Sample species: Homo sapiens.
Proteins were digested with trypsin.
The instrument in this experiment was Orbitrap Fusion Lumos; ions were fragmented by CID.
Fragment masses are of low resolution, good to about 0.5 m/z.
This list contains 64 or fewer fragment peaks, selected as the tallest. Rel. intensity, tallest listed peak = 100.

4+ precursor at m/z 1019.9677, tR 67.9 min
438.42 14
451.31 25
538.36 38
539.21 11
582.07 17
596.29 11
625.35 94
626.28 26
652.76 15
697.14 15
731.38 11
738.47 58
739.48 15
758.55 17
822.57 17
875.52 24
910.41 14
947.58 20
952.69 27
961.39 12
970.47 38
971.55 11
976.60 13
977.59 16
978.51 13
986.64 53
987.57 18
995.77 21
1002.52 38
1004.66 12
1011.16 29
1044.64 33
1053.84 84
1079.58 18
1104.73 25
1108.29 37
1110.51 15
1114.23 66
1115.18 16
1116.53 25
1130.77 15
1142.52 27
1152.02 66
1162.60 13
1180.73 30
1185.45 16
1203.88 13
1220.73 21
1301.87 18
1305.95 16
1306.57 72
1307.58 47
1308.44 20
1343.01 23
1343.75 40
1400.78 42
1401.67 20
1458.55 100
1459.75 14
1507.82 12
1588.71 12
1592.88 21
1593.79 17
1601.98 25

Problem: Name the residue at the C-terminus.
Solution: Lysine (K)

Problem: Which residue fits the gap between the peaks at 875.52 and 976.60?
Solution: Measured gap 101.08 versus residue mass 101.05: a match to threonine (T).

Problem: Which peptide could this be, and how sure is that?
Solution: [+304.2071]-IALESEGRPEEQMESDNC[+45.9877]SGGDDDWTHLSSK[+304.2071] (confident, 99%)

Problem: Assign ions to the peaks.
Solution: y(5)++ = 438.42; y(1) = 451.31; y(2) = 538.36; y(2) 13C = 539.21; y(7)++ = 582.07; y(3) = 625.35; y(3) 13C = 626.28; y(9)++ = 697.14; b(4) = 731.38; y(4) = 738.47; y(4) 13C = 739.48; b(11)++ = 758.55; b(12)++ = 822.57; y(5) = 875.52; b(6) = 947.58; b(14)++ = 952.69; y(6) = 976.60; y(15)-H2O++ = 977.59; y(15)++ = 986.64; b(7) = 1004.66; b(16)++ = 1053.84; b(17)++ = 1110.51; b(27)+++ = 1114.23; y(27)+++ = 1116.53; y(18)++ = 1152.02; y(7) = 1162.60; b(29)+++ = 1180.73; b(18)++ = 1185.45; y(30)+++ = 1220.73; b(22)++ = 1343.01; b(23)++ = 1400.78; b(24)++ = 1458.55; y(10) = 1507.82; b(26)-H2O++ = 1592.88; b(26)++ = 1601.98

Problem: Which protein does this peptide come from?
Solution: Sequestosome-1 (SQSTM1, Q13501), residues 314 to 344.

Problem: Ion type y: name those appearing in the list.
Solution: y1, y2, y3, y4, y5, y6, y7, y9, y10, y15, y18, y27 and y30.

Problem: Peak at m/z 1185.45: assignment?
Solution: m/z 1185.45 is due to b(18)++, that is, the first 18 residues (IALESEGRPEEQMESDNC), charge 2+.